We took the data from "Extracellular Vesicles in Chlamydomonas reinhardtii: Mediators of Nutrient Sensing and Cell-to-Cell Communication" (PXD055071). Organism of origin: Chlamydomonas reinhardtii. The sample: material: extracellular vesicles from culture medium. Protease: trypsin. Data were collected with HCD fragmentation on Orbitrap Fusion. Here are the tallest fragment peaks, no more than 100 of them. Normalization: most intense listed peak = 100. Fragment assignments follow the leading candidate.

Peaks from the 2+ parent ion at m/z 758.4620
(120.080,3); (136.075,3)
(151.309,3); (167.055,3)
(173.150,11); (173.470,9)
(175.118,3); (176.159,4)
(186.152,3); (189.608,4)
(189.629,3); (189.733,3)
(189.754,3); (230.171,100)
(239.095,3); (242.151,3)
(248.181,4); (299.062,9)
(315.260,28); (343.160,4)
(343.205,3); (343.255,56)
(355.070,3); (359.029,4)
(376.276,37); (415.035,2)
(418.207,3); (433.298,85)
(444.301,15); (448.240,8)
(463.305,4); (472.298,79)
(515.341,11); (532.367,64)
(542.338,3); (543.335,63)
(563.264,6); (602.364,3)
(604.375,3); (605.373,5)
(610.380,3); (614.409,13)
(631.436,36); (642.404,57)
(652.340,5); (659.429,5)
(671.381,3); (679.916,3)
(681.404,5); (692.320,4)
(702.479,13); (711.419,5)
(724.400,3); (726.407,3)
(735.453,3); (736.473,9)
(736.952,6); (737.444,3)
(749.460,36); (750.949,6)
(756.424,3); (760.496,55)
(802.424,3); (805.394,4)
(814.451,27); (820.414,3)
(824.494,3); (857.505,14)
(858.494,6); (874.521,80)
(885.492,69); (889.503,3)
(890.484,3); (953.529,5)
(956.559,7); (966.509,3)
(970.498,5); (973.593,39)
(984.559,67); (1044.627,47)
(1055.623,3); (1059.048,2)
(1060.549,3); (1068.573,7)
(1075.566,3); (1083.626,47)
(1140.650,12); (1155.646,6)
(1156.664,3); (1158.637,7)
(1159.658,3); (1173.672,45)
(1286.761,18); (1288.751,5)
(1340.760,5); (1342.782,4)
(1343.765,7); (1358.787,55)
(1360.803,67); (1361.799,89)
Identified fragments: 376.276 = y1+ +K(tmt) | 433.298 = y2+ +G | 532.367 = y3+ +V | 631.436 = y4+ +V | 702.479 = y5+ +A | 874.521 = y7+ +DG | 973.593 = y8+ +V | 1044.627 = y9+ +A | 1173.672 = y10+ +E | 343.255 = b1+ +(tmt)-L | 472.298 = b2+ +E | 543.335 = b3+ +A | 642.404 = b4+ +V | 814.451 = b6+ +DG | 885.492 = b7+ +A | 984.559 = b8+ +V | 1083.626 = b9+ +V | 1140.650 = b10+ +G | 614.409 = y4-NH3+ | 956.559 = y8-NH3+ | 315.260 = a1+ | 444.301 = a2+ | 515.341 = a3+ | 749.460 = precursor-H2O++ | 343.160 = internal AVDG | 230.171 = cleaved tag
Proposed sequence: (tmt)-LEAVDGAVVGK(tmt) (confidence 98%)
Modified residues: a TMT 6/10/11-plex tag on the N-terminus and a TMT 6/10/11-plex tag on K11; Chemical formula: C62[13C]8H120N14[15N]2O20; Calculated mass: 1514.9074 Da; Mass error: +1.4 ppm; Intensity explained: 66%; Backbone bonds with an ion: 9 of 10; From protein: E1 ubiquitin-activating enzyme (CHLRE_09g386400v5, A8J1C1); Precursor neutral mass: 1514.909 Da; Residues whose order the peaks leave open: D5-G6